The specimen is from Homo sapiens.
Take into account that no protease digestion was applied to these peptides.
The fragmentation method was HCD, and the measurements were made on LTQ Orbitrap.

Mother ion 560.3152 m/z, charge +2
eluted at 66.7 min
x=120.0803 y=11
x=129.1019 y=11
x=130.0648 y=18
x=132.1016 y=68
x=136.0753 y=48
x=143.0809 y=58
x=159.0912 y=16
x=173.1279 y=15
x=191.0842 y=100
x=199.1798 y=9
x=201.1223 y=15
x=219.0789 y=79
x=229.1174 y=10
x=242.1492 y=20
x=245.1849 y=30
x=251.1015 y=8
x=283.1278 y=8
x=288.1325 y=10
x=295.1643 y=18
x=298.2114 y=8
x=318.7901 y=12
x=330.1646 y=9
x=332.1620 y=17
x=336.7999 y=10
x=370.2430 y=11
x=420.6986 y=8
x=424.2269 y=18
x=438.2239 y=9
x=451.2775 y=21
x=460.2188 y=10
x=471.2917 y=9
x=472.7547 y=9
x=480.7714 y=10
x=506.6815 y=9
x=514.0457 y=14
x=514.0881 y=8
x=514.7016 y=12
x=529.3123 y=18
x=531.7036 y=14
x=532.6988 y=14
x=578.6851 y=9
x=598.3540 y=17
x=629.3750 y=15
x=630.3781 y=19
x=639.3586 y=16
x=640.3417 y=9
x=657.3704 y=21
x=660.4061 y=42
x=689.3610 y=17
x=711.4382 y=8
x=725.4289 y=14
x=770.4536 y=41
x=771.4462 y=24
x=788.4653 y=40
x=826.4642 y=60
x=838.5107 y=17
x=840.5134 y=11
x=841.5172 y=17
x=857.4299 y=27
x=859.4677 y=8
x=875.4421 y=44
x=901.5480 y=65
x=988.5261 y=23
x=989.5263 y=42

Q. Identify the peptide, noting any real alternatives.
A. SMLQKTWLL
Match confidence: confident, 99%

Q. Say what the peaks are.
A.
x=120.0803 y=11 [unassigned]
x=129.1019 y=11 [unassigned]
x=130.0648 y=18 [unassigned]
x=132.1016 y=68 [y1]
x=136.0753 y=48 [unassigned]
x=143.0809 y=58 [unassigned]
x=159.0912 y=16 [imm. W]
x=173.1279 y=15 [unassigned]
x=191.0842 y=100 [a2]
x=199.1798 y=9 [unassigned]
x=201.1223 y=15 [unassigned]
x=219.0789 y=79 [b2]
x=229.1174 y=10 [unassigned]
x=242.1492 y=20 [internal LQ]
x=245.1849 y=30 [y2]
x=251.1015 y=8 [unassigned]
x=283.1278 y=8 [unassigned]
x=288.1325 y=10 [internal TW]
x=295.1643 y=18 [unassigned]
x=298.2114 y=8 [unassigned]
x=318.7901 y=12 [unassigned]
x=330.1646 y=9 [unassigned]
x=332.1620 y=17 [b3]
x=336.7999 y=10 [unassigned]
x=370.2430 y=11 [internal LQK]
x=420.6986 y=8 [unassigned]
x=424.2269 y=18 [unassigned]
x=438.2239 y=9 [b7^2]
x=451.2775 y=21 [y7^2]
x=460.2188 y=10 [b4]
x=471.2917 y=9 [internal LQKT]
x=472.7547 y=9 [unassigned]
x=480.7714 y=10 [unassigned]
x=506.6815 y=9 [unassigned]
x=514.0457 y=14 [unassigned]
x=514.0881 y=8 [unassigned]
x=514.7016 y=12 [unassigned]
x=529.3123 y=18 [internal KTWL]
x=531.7036 y=14 [unassigned]
x=532.6988 y=14 [unassigned]
x=578.6851 y=9 [unassigned]
x=598.3540 y=17 [unassigned]
x=629.3750 y=15 [unassigned]
x=630.3781 y=19 [unassigned]
x=639.3586 y=16 [unassigned]
x=640.3417 y=9 [unassigned]
x=657.3704 y=21 [unassigned]
x=660.4061 y=42 [y5]
x=689.3610 y=17 [b6]
x=711.4382 y=8 [unassigned]
x=725.4289 y=14 [unassigned]
x=770.4536 y=41 [y6-18]
x=771.4462 y=24 [unassigned]
x=788.4653 y=40 [y6]
x=826.4642 y=60 [unassigned]
x=838.5107 y=17 [unassigned]
x=840.5134 y=11 [unassigned]
x=841.5172 y=17 [unassigned]
x=857.4299 y=27 [b7-18]
x=859.4677 y=8 [unassigned]
x=875.4421 y=44 [b7]
x=901.5480 y=65 [y7]
x=988.5261 y=23 [b8]
x=989.5263 y=42 [unassigned]